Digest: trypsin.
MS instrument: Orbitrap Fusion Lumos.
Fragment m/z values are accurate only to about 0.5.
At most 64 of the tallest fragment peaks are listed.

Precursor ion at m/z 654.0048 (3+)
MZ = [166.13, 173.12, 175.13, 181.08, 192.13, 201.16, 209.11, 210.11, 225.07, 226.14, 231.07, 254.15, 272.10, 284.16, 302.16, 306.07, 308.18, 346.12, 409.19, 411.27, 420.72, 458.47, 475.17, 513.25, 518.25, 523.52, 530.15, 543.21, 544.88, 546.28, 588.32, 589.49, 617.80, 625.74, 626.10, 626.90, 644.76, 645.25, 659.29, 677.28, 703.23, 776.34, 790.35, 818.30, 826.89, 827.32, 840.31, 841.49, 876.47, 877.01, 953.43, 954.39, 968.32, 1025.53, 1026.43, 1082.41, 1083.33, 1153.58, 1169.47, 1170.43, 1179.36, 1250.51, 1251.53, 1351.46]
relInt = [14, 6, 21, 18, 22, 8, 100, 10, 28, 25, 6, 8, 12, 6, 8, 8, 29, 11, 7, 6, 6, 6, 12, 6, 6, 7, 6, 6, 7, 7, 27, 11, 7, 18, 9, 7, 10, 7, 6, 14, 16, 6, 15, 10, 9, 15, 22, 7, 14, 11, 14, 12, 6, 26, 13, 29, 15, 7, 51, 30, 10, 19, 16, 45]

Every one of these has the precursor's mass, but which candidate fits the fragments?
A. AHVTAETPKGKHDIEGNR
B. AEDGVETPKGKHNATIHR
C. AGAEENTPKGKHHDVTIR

(A)

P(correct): 99%
Ions assigned: y1 175.13; y3 346.12; y4 475.17; y5 588.32; y6 703.23; y7 840.31; y7(2+) 420.72; y9 1025.53; y9(2+) 513.25; y10 1153.58; y11(2+) 625.74; y14(2+) 776.34; y14(3+) 518.25; y15(2+) 826.89; y16(2+) 876.47; b2 209.11; b3 308.18; b4 409.19; y2-NH3 272.10; a2 181.08; y5 iso1 589.49; y7 iso1 841.49; y9 iso1 1026.43